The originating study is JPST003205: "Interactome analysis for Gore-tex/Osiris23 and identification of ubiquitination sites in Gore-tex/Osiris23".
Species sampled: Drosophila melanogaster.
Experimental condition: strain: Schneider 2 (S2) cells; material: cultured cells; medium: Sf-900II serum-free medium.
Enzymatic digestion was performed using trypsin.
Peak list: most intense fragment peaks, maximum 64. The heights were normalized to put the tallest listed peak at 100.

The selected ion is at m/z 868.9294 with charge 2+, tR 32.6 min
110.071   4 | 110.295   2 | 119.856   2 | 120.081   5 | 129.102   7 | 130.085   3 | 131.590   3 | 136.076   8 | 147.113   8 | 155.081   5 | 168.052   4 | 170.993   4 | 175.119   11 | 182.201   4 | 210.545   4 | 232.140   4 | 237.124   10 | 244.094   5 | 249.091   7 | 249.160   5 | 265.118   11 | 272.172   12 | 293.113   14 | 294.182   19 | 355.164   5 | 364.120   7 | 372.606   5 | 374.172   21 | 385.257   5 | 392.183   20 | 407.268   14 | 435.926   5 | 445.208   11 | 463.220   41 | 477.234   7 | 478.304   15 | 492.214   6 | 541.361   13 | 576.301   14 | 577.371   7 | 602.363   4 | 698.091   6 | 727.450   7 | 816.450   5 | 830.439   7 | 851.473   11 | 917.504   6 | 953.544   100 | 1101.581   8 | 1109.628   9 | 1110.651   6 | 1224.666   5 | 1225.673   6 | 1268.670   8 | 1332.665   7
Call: TYTM[+15.9949]DGVPESVGVIPR
Confidence in the match: 0.99
Other candidates: -
Mods: oxidation on M4
Formula: C75H121N19O26S
Share of listed intensity explained: 35%
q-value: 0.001
Protein: Protein claret segregational (ncd, P20480)
Residues: 441-456
Organism: Drosophila melanogaster
Annotated peaks: y1 175.119, y2 272.172, y3 385.257, y7 727.450, y9 953.544, y11 1109.628, y12 1224.666, b2 265.118, a2 237.124, int TM[+15.9949]D 364.120, imm Y 136.076, y12 isotope 1225.673